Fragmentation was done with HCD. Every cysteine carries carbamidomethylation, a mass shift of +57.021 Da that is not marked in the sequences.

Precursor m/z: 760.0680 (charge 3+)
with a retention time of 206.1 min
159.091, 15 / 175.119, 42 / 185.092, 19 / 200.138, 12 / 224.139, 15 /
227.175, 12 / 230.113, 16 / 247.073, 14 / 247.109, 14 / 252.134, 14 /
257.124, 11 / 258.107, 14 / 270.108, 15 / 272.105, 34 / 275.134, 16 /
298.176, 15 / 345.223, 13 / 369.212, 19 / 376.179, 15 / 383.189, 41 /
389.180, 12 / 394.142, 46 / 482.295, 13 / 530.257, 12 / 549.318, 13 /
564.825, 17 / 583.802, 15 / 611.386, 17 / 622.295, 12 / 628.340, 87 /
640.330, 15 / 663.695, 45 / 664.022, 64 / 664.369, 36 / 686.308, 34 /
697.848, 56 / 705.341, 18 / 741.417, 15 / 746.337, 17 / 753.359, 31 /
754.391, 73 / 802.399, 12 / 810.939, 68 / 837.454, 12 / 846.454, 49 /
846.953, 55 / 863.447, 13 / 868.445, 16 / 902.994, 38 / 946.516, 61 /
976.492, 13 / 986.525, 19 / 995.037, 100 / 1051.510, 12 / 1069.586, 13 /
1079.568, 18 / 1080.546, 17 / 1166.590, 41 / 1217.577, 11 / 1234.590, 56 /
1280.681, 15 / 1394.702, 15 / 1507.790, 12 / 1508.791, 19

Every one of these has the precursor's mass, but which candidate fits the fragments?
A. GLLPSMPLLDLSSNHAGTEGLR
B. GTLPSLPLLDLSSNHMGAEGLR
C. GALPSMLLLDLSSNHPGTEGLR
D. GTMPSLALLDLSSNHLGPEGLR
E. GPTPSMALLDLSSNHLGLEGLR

The peptide is GTMPSLALLDLSSNHLGPEGLR (D).

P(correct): 0.99
Identified fragments:
* 175.12 = y1
* 185.09 = internal-PS
* 227.18 = internal-LL
* 272.11 = b3-18
* 298.18 = internal-PSL
* 345.22 = y3
* 369.21 = internal-PSLA
* 482.30 = internal-PSLAL
* 583.80 = y11(2+)
* 628.34 = y6
* 640.33 = y12(2+)
* 663.70 = y19(3+)
* 697.85 = y13(2+)
* 741.42 = y7
* 754.39 = y14(2+)
* 810.94 = y15(2+)
* 837.45 = y16-18(2+)
* 846.45 = y16(2+)
* 846.95 = y16(2+) 13C
* 902.99 = y17(2+)
* 946.52 = y18(2+)
* 986.53 = y19-17(2+)
* 995.04 = y19(2+)
* 1079.57 = y10
* 1166.59 = y11
* 1394.70 = y13
* 1507.79 = y14
* 1508.79 = y14 13C